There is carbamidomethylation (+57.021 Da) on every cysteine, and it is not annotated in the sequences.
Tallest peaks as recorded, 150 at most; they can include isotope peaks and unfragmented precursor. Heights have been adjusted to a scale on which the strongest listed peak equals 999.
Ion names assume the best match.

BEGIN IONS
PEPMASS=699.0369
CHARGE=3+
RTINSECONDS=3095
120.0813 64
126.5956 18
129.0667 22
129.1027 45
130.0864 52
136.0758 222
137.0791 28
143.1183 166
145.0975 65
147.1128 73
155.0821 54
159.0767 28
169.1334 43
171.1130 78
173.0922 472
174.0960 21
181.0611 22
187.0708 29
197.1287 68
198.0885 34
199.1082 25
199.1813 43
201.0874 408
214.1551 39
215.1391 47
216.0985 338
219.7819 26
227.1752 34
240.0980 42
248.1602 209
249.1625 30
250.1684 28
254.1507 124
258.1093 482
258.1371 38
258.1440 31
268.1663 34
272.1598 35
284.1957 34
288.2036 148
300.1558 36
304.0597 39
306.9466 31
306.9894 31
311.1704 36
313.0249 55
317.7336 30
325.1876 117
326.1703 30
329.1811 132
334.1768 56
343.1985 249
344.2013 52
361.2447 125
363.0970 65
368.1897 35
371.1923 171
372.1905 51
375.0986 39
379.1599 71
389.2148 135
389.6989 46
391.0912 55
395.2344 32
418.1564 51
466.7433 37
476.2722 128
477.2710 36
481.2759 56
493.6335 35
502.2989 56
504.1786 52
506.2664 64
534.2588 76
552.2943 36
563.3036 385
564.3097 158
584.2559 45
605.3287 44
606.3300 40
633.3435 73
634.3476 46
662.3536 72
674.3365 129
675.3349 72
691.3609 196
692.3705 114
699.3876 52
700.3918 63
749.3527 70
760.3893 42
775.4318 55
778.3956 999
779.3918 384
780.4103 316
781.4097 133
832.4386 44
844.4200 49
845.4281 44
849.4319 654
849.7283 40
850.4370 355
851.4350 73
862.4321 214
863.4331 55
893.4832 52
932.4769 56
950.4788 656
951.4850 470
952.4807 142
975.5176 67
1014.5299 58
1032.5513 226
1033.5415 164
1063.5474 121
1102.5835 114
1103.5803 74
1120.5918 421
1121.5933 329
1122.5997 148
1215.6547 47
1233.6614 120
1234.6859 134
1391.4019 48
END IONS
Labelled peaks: 147.1128 -> y1 +K, 248.1602 -> y2 +T, 361.2447 -> y3 +L, 476.2722 -> y4 +N[+0.9840], 563.3036 -> y5 +S, 691.3609 -> y6 +Q, 778.3956 -> y7 +S, 389.6989 -> y7++, 849.4319 -> y8 +A, 950.4788 -> y9 +T, 1120.5918 -> y11 +GL, 1233.6614 -> y12 +L, 201.0874 -> b2 +AE, 258.1093 -> b3 +G, 371.1923 -> b4 +L, 534.2588 -> b5 +Y, 749.3527 -> b7 +SQ, 862.4321 -> b8 +L, 975.5176 -> b9 +L, 129.1027 -> y1-H2O, 130.0864 -> y1-NH3, 674.3365 -> y6-NH3, 760.3893 -> y7-H2O, 932.4769 -> y9-H2O, 466.7433 -> y9-H2O++, 1102.5835 -> y11-H2O, 1215.6547 -> y12-H2O, 240.0980 -> b3-H2O, 844.4200 -> b8-H2O, 1014.5299 -> b10-H2O, 173.0922 -> a2, 343.1985 -> a4, 143.1183 -> int(GL-CO), 159.0767 -> int(AS), 171.1130 -> int(GL), 187.0708 -> int(EG), 197.1287 -> int(LT-H2O), 198.0885 -> int(SQ-H2O), 199.1813 -> int(LL-CO), 215.1391 -> int(LT), 216.0985 -> int(SQ), 227.1752 -> int(LL), 254.1507 -> int(GLT-H2O), 272.1598 -> int(GLT), 284.1957 -> int(LLG), 300.1558 -> int(EGL), 311.1704 -> int(SQL-H2O), 329.1811 -> int(SQL), 334.1768 -> int(GLY), 379.1599 -> int(YSQ), 418.1564 -> int(SQSN[+0.9840]), 136.0758 -> imm(Y), 137.0791 -> imm(Y) M+1, 174.0960 -> a2 M+1, 249.1625 -> y2 M+1, 344.2013 -> a4 M+1, 477.2710 -> y4 M+1, 564.3097 -> y5 M+1, 675.3349 -> y6-NH3 M+1, 692.3705 -> y6 M+1, 779.3918 -> y7 M+1, 845.4281 -> b8-H2O M+1, 850.4370 -> y8 M+1, 851.4350 -> y8 M+2, 863.4331 -> b8 M+1, 951.4850 -> y9 M+1, 952.4807 -> y9 M+2, 1103.5803 -> y11-H2O M+1, 1121.5933 -> y11 M+1, 1122.5997 -> y11 M+2
Likeliest peptide: AEGLYSQLLGLTASQSN[+0.9840]LTK, near certain, 99%
Formula: C91H151N23O33
Error: +2.1 ppm
Explained intensity: 76%

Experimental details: The sample was taken from Homo sapiens. Protein cleavage by trypsin. The spectra were recorded with HCD fragmentation.